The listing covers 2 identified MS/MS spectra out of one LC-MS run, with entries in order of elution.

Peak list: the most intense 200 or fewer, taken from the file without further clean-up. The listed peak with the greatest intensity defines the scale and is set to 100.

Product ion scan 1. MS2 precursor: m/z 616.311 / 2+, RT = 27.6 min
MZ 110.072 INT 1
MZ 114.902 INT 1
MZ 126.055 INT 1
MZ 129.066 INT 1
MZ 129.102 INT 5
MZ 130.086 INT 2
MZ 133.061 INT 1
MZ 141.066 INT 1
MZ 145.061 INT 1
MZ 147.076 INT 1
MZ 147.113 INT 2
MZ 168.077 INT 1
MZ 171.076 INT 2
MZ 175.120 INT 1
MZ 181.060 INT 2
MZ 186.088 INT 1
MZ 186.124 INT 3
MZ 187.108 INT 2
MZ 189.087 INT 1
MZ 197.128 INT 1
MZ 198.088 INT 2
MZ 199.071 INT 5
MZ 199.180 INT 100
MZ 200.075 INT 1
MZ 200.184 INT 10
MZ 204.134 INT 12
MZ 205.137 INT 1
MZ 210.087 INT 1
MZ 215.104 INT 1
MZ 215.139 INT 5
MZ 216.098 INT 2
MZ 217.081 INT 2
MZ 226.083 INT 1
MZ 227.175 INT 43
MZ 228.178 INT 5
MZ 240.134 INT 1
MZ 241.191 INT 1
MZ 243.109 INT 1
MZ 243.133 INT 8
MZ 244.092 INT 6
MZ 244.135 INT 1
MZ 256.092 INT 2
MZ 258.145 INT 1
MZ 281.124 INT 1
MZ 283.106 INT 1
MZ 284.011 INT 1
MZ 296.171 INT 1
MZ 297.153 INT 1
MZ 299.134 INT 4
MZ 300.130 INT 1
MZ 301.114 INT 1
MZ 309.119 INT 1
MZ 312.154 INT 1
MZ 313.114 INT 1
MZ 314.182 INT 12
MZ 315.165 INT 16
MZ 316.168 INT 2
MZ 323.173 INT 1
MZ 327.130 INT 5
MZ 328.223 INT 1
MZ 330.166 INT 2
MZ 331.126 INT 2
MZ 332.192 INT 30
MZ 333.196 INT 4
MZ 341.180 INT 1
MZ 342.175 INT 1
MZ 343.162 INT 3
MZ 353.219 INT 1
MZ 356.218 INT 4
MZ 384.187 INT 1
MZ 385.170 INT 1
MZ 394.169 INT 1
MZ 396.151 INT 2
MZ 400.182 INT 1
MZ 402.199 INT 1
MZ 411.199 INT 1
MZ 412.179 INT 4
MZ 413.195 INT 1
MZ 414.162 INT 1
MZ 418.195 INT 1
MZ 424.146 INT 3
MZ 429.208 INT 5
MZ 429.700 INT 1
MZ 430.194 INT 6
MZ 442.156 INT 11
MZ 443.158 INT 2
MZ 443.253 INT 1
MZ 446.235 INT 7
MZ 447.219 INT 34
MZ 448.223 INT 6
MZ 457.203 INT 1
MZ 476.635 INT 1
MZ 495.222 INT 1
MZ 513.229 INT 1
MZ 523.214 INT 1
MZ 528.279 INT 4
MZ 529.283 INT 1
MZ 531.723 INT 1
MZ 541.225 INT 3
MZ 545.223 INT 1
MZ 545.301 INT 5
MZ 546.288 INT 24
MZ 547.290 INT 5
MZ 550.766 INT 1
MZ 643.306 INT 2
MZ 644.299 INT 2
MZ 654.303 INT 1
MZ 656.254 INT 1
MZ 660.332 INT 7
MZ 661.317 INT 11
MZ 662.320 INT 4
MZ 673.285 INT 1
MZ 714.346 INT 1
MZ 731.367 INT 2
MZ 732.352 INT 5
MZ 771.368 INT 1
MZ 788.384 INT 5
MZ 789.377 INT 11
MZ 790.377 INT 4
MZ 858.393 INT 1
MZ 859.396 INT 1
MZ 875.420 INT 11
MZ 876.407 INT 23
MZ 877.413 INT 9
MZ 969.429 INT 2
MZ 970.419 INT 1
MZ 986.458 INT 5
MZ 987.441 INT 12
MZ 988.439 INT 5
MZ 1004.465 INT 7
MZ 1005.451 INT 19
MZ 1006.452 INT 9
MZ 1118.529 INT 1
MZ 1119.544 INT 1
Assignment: LLESGADVN[Deamidated]QGK
Certainty: very high
Taxon: Homo sapiens
Peak labels: 129.07 (GA internal); 129.10 (y1-H2O); 130.09 (y1-NH3); 145.06 (SG internal); 147.11 (y1); 186.09 (QG internal); 186.12 (y2-H2O); 187.11 (y2-NH3); 189.09 (ES-CO internal); 198.09 (SGA-H2O internal); 199.07 (ES-H2O internal); 199.18 (a2); 200.08 (ES-H2O internal isotope); 200.18 (a2 isotope); 204.13 (y2); 205.14 (y2 isotope); 215.10 (DV internal); 215.14 (LE-CO internal); 216.10 (SGA internal); 217.08 (ES internal); 227.18 (b2); 228.18 (b2 isotope); 243.13 (LE internal); 244.09 (N[Deamidated]Q internal); 244.14 (LE internal isotope); 301.11 (N[Deamidated]QG internal); 312.15 (LES-H2O internal); 314.18 (y3-H2O); 315.17 (y3-NH3); 316.17 (y3-NH3 isotope); 328.22 (a3); 330.17 (LES internal); 331.13 (SGAD internal); 332.19 (y3); 333.20 (y3 isotope); 343.16 (VN[Deamidated]Q internal); 356.22 (b3); 400.18 (VN[Deamidated]QG internal); 429.21 (y4-H2O); 429.70 (y9-H2O++); 430.19 (y4-NH3); 443.25 (b4); 447.22 (y4); 448.22 (y4 isotope); 546.29 (y5); 547.29 (y5 isotope); 550.77 (y11-H2O++); 643.31 (y6-H2O); 661.32 (y6); 662.32 (y6 isotope); 714.35 (y7-H2O); 732.35 (y7); 771.37 (y8-H2O); 789.38 (y8); 790.38 (y8 isotope); 858.39 (y9-H2O); 859.40 (y9-H2O isotope); 876.41 (y9); 877.41 (y9 isotope); 987.44 (y10-H2O); 988.44 (y10-H2O isotope); 1005.45 (y10); 1006.45 (y10 isotope); 1118.53 (y11)

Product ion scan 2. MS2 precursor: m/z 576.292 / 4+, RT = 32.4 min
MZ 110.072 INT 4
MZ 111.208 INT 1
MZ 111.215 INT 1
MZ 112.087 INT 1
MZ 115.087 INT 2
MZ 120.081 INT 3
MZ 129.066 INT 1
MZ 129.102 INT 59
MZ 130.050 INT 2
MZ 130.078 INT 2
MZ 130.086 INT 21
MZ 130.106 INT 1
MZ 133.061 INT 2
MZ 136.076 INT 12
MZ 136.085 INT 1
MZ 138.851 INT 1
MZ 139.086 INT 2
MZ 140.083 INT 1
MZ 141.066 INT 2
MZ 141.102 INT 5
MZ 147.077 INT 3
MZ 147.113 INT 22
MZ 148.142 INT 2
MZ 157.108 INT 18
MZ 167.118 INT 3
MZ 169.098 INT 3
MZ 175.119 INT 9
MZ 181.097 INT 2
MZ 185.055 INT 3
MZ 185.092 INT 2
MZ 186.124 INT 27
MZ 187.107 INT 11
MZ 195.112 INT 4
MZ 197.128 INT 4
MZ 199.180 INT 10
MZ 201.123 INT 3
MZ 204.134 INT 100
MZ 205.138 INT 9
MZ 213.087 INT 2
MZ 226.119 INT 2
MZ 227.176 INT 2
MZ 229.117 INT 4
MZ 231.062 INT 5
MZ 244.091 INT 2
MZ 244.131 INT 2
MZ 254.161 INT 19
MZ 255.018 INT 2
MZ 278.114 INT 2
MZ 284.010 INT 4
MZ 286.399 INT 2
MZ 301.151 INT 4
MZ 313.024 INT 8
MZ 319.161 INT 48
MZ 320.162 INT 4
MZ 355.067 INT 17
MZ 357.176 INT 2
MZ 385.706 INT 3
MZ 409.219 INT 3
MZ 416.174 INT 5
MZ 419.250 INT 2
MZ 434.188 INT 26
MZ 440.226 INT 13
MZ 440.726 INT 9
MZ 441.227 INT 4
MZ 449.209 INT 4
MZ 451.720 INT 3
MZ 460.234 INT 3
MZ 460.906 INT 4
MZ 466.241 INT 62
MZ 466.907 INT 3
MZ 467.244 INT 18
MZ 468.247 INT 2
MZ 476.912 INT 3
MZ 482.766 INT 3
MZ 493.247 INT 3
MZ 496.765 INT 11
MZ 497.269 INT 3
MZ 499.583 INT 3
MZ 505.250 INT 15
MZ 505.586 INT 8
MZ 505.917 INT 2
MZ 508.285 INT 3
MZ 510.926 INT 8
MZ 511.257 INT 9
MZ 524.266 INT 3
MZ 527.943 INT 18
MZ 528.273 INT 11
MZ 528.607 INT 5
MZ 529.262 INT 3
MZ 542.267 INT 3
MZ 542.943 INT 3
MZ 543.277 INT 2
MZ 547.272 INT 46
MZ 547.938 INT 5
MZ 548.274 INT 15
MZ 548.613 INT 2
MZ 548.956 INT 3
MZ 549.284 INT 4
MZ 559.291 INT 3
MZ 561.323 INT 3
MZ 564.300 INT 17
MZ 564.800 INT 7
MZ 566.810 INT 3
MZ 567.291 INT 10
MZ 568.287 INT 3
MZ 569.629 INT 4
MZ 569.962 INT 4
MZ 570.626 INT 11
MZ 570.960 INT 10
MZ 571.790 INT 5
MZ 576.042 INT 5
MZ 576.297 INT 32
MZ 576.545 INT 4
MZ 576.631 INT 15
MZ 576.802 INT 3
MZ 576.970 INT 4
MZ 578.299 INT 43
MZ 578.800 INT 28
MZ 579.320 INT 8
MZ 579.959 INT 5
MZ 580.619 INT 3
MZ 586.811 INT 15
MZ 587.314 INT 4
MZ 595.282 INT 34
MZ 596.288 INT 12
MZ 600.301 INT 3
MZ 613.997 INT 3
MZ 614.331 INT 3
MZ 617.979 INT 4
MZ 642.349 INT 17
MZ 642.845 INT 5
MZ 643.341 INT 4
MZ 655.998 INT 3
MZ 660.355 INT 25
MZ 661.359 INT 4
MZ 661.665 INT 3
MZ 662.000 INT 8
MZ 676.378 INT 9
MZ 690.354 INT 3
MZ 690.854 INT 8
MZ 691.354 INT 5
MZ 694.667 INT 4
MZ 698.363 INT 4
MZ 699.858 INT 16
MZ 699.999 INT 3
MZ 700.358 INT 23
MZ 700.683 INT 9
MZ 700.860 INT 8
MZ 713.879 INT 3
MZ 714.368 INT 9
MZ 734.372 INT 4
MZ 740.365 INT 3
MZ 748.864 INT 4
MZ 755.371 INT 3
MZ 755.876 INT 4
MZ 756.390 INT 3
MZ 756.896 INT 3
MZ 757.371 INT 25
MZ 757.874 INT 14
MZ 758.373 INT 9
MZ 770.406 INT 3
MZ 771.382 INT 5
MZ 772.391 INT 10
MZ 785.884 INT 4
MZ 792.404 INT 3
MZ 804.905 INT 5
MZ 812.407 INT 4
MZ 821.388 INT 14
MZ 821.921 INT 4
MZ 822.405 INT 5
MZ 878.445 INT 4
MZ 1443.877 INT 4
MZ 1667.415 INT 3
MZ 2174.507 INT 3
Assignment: RPPDEQRLYKDDQLLDDGK picked at isotope +1
Certainty: high
Taxon: Homo sapiens
Peak labels: 112.09 (imm. R-NH3); 129.10 (y1-H2O); 130.09 (y1-NH3); 136.08 (imm. Y); 147.11 (y1); 167.12 (PP-CO internal); 185.09 (PD-CO internal); 186.12 (y2-H2O); 187.11 (y2-NH3); 195.11 (PP internal); 199.18 (LL-CO internal); 201.12 (LD-CO internal); 204.13 (y2); 205.14 (y2 isotope); 213.09 (PD internal); 227.18 (LL internal); 229.12 (LD internal); 231.06 (DD internal); 244.09 (DQ internal); 244.13 (KD internal); 254.16 (b2); 301.15 (y3-H2O); 319.16 (y3); 320.16 (y3 isotope); 357.18 (DQL internal); 385.71 (y7-H2O++); 416.17 (y4-H2O); 434.19 (y4); 440.23 (b7++); 440.73 (b7++ isotope); 441.23 (b7++ 2nd isotope); 449.21 (b4-NH3); 466.24 (b4); 466.91 (b11+++); 467.24 (b11+++ isotope); 496.77 (b8++); 497.27 (b8++ isotope); 505.25 (b12+++); 505.59 (b12+++ isotope); 505.92 (b12+++ 2nd isotope); 529.26 (y5-H2O); 547.27 (y5); 547.94 (b13+++); 548.27 (b13+++ isotope); 548.61 (b13+++ 2nd isotope); 567.29 (a5); 569.63 (y14+++); 569.96 (y14+++ isotope); 571.79 (p-NH3++++); 576.04 (p++++); 576.30 (p++++ isotope); 576.55 (p++++ 2nd isotope); 578.30 (b9++); 578.80 (b9++ isotope); 595.28 (b5); 596.29 (b5 isotope); 642.35 (b10++); 642.85 (b10++ isotope); 643.34 (b10++ 2nd isotope); 660.36 (y6); 661.36 (y6 isotope); 661.67 (b16+++); 662.00 (b16+++ isotope); 690.85 (b11-H2O++); 691.35 (b11-H2O++ isotope); 699.86 (b11++); 700.36 (b11++ isotope); 700.86 (b11++ 2nd isotope); 748.86 (b12-NH3++); 757.37 (b12++); 757.87 (b12++ isotope); 758.37 (b12++ 2nd isotope); 770.41 (y7-H2O); 771.38 (y7-NH3); 772.39 (y7-NH3 isotope)

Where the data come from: Species sampled: Homo sapiens. The protease used was trypsin. Fragmented using HCD.